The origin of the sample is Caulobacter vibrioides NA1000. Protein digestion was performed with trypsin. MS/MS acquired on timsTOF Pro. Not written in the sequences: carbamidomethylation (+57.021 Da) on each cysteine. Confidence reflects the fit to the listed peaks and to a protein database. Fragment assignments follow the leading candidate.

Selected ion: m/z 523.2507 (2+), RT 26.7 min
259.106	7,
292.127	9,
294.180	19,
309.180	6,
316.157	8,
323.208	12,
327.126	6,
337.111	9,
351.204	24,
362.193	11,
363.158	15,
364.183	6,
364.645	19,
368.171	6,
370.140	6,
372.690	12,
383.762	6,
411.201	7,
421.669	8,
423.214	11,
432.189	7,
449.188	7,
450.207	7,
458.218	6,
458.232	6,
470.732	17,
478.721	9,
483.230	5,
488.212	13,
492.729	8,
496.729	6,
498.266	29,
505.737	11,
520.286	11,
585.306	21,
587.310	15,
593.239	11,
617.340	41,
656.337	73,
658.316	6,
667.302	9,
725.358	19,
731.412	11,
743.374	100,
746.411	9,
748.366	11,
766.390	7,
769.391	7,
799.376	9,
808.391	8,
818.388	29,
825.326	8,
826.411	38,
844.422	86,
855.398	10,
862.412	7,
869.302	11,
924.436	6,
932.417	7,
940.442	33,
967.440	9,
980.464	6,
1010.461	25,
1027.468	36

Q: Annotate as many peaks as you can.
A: 292.127 = int(SFG), 294.180 = y2, 351.204 = y3, 470.732 = y9-H2O^2, 498.266 = y4, 585.306 = y5, 656.337 = y6, 725.358 = y7-H2O, 743.374 = y7, 826.411 = y8-H2O, 844.422 = y8, 940.442 = y9-H2O

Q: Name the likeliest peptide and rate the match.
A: {"SNTSASFGFK": "99%"}